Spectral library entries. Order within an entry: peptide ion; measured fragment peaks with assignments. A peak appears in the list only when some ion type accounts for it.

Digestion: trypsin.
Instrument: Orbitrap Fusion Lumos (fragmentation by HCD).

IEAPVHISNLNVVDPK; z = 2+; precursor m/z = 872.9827
	(129.1026; 131) = y1-H2O
	(147.1132; 94) = y1
	(226.1556; 104) = y2-H2O
	(243.1346; 92) = b2
	(244.1663; 999) = y2
	(359.1939; 81) = y3
	(618.3428; 71) = y11^2
	(647.3533; 107) = b6
	(716.4022; 81) = y13^2
	(760.4368; 89) = b7
	(985.5335; 125) = y9
Certainty: 99%

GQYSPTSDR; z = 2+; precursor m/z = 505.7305
	(84.0448; 187) = immonium Q-NH3
	(101.0714; 140) = immonium Q
	(136.0762; 361) = immonium Y
	(169.0613; 665) = b2-NH3
	(175.1195; 327) = y1
	(186.0879; 999) = b2
	(288.1438; 219) = y5^2
	(349.1518; 156) = b3
	(575.2797; 909) = y5
	(662.3115; 734) = y6
	(825.3746; 753) = y7
Certainty: 99%